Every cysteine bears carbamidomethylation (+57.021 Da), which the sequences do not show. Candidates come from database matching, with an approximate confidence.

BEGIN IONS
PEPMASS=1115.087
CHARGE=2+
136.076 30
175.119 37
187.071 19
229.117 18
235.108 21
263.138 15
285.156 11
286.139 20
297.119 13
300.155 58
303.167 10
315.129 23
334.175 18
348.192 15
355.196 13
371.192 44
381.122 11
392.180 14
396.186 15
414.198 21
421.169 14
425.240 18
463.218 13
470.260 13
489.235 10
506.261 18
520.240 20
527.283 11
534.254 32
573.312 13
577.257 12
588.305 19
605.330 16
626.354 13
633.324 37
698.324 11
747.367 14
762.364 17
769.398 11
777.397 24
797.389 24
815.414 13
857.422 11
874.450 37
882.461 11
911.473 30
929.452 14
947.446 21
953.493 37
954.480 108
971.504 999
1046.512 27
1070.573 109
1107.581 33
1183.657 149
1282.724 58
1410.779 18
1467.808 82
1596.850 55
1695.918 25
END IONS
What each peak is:
| m/z | ion |
|---|---|
| 175.119 | y1 |
| 573.312 | y5 |
| 777.397 | y7 |
| 874.450 | y8 |
| 971.504 | y9 |
| 1070.573 | y10 |
| 1183.657 | y11 |
| 1282.724 | y12 |
| 1410.779 | y13 |
| 1467.808 | y14 |
| 1596.850 | y15 |
| 1695.918 | y16 |
| 187.071 | b2 |
| 300.155 | b3 |
| 371.192 | b4 |
| 534.254 | b5 |
| 633.324 | b6 |
| 762.364 | b7 |
| 947.446 | b9 |
| 1046.512 | b10 |
| 857.422 | y8-NH3 |
| 954.480 | y9-NH3 |
| 506.261 | a5 |
| 605.330 | a6 |
| 229.117 | int. VE |
| 235.108 | int. AY |
| 263.138 | int. YV |
| 285.156 | int. GQV |
| 286.139 | int. VEG |
| 297.119 | int. EGQ-H2O |
| 315.129 | int. EGQ |
| 334.175 | int. AYV |
| 348.192 | int. IAY |
| 392.180 | int. YVE |
| 414.198 | int. VEGQ |
| 463.218 | int. AYVE |
| 136.076 | imm Y |
Call: GEIAYVEGQVLVPPGFGQNVR
Assignment confidence: firm
Calculated monoisotopic mass: 2228.1590 Da
Backbone bonds with an ion: 15 of 20

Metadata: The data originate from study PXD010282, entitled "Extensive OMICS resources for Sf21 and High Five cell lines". Organisms in this study: Spodoptera frugiperda and Trichoplusia ni. Cell pellets lysed by sonication in RapiGest, reduced/alkylated, TCA precipitated, LysC/trypsin digested, HLB desalted, offline high-pH RP fractionation into 10 pooled fractions; nanoLC-MS/MS DDA HCD on Orbitrap Fusion Lumos. Recorded for this sample: strain: Sf21; material: cells; extract: tryptic peptides, high pH reversed-phase prefractionated; method: MaxQuant Andromeda peak list, HCD FTMS. For digestion, trypsin was used. Peaks come from MaxQuant's processed lists, in which most multiply charged fragments are given as 1+.